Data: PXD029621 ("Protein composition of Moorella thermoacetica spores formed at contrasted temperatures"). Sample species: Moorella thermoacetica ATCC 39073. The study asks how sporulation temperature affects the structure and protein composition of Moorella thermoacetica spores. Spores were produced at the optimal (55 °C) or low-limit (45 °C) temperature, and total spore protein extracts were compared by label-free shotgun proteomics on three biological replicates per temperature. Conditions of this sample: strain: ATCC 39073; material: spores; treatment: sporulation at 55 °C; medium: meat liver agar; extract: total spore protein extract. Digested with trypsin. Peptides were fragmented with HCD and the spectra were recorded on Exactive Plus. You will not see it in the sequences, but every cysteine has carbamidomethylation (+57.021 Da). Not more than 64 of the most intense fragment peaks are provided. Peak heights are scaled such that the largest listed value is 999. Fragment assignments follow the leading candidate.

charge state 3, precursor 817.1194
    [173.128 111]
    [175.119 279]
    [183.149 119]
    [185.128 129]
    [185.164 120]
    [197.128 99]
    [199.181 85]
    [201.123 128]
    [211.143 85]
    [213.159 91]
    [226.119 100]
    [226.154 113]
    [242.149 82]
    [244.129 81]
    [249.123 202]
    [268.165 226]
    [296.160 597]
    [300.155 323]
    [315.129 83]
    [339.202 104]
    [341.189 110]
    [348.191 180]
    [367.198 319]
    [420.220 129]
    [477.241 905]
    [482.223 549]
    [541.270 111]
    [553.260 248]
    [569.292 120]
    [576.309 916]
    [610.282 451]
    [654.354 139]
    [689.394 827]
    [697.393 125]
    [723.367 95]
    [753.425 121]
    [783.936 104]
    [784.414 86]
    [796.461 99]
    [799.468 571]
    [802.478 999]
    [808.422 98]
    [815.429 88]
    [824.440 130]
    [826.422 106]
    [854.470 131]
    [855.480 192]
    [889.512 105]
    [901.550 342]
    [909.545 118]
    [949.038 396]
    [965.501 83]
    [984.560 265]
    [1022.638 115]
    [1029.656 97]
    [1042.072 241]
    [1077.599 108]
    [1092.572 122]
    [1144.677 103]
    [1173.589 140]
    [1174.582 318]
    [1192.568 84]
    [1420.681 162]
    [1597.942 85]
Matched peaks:
175.119 → y1 +R
420.220 → y4 +GST
477.241 → y5 +G
576.309 → y6 +V
689.394 → y7 +L
802.478 → y8 +L
901.550 → y9 +V
1144.677 → y11 +DK
799.468 → y15 2+
949.038 → y18 2+ +GLE
984.560 → y19 2+ +A
1042.072 → y20 2+ +D
1077.599 → y21 2+ +A
296.160 → b3 +(pyro)-QAL
367.198 → b4 +A
482.223 → b5 +D
553.260 → b6 +A
610.282 → b7 +G
723.367 → b8 +L
824.440 → b16 2+
855.480 → y16-NH3 2+
1174.582 → b12-H2O
815.429 → b16-H2O 2+
268.165 → a3
339.202 → a4
185.128 → internal AL
185.164 → internal VL-CO
213.159 → internal VL
226.154 → internal PK
242.149 → internal AGL
244.129 → internal KD
300.155 → internal LAD
315.129 → internal ADAG
569.292 → internal PKDID
Interpretation: (pyro)-QALADAGLEPKDIDKVLLVGGSTR
Match probability: 90%
Could also be: -
Molecular formula: C107H181N29O36 | Bonds covered: 15 of 23 | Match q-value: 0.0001 | Order not shown by the fragments: Q1-L3, P10-I13, D14-K15, G21-T23